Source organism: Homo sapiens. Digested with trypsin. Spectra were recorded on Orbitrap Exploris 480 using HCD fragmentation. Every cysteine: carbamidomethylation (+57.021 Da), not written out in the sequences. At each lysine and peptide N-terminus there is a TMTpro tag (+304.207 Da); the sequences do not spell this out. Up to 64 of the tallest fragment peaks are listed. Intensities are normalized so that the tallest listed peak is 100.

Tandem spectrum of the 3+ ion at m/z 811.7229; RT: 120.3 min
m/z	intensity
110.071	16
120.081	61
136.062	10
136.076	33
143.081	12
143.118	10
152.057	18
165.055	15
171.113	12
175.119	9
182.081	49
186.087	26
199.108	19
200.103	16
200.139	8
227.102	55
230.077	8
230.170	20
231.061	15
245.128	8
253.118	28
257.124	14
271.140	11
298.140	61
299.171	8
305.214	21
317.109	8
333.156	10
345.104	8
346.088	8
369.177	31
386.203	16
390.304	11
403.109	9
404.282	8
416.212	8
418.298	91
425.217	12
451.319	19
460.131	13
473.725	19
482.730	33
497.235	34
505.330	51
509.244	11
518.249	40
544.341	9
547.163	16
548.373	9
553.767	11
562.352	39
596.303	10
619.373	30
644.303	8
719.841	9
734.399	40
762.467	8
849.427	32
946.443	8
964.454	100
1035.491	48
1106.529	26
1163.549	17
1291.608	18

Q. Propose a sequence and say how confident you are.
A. LSGGDDDAAGQFFPEAAQVAY - 0.99

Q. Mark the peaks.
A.
Imm-F	120.081
Imm-Y	136.076
int(AA)	143.081
int(VA-CO)	143.118
int(VA)	171.113
y1	182.081
int(GQ)	186.087
int(PE-CO)	199.108
int(AQ)	200.103
int(PE)	227.102
int(GGD)	230.077
int(DD)	231.061
int(FP)	245.128
y2	253.118
int(AGQ)	257.124
int(AAQ)	271.140
int(PEA)	298.140
int(AQV)	299.171
intact tag	305.214
int(SGGD)	317.109
int(GQF)	333.156
int(GGDD)	345.104
int(DDD)	346.088
int(PEAA)	369.177
a1	390.304
int(GDDD)	403.109
b1	418.298
int(PEAAQ)	497.235
b2	505.330
b3-H2O	544.341
b3	562.352
int(PEAAQV)	596.303
b4	619.373
b5	734.399
b6	849.427
b7-H2O	946.443
b7	964.454
b8	1035.491
b9	1106.529
b10	1163.549
b11	1291.608

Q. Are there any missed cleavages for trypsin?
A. No missed cleavages.

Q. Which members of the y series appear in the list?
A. y1 and y2.

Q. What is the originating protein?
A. Annexin A6 (ANXA6, P08133), residues 320 to 340.